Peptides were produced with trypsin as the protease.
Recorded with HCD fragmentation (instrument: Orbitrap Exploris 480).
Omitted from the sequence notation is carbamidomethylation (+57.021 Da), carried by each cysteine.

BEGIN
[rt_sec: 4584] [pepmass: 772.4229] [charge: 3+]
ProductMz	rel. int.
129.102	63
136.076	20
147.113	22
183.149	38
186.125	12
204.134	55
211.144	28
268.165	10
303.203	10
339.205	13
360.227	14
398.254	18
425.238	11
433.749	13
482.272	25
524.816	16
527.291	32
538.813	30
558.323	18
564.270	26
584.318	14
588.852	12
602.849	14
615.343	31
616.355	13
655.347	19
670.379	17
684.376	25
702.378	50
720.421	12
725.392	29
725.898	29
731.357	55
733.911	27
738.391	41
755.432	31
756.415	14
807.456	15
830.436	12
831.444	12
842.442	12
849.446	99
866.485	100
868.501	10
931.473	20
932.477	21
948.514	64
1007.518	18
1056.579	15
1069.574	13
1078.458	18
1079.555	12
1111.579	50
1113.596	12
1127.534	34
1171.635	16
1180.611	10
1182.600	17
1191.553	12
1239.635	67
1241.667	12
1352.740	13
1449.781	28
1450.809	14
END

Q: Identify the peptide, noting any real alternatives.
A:
1) AGLREPNKPIGAYVFSGPTGVGK 0.99

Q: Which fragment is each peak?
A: y_1 +K = 147.113, y_2 +G = 204.134, y_3 +V = 303.203, y_4 +G = 360.227, y_6 +PT = 558.323, y_7 +G = 615.343, y_8 +S = 702.378, y_9 +F = 849.446, y_10 +V = 948.514, y_11 +Y = 1111.579, y_12 +A = 1182.600, y_13 +G = 1239.635, y_14 +I = 1352.740, y_15 +P = 1449.781, y_15 2+ = 725.392, b_4 = 398.254, b_5 +E = 527.291, b_7 +PN = 738.391, b_8 +K = 866.485, b_8 2+ = 433.749, b_9 2+ +P = 482.272, b_10 2+ +I = 538.813, b_12 2+ +GA = 602.849, b_13 2+ +Y = 684.376, b_14 2+ +V = 733.911, b_15 2+ +F = 807.456, b_21 2+ = 1056.579, y_1-H2O = 129.102, y_2-H2O = 186.125, y_9-H2O = 831.444, y_10-NH3 = 931.473, y_22-H2O 2+ = 1113.596, b_8-NH3 2+ = 425.238, b_16-NH3 2+ = 842.442, internal-PI-CO = 183.149, internal-PI = 211.144, internal-PIG = 268.165, internal-PIGA = 339.205, imm Y = 136.076, y_15 2+ iso1 = 725.898, y_10-NH3 iso1 = 932.477

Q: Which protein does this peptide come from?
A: ATP-dependent Clp protease ATP-binding subunit (clpA, Q1MH62, Rhizobium johnstonii), residues 495 to 517 (not unique: other genes encoding it, 5).

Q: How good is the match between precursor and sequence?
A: Against the calculated m/z of 772.4217, the error is +1.5 ppm.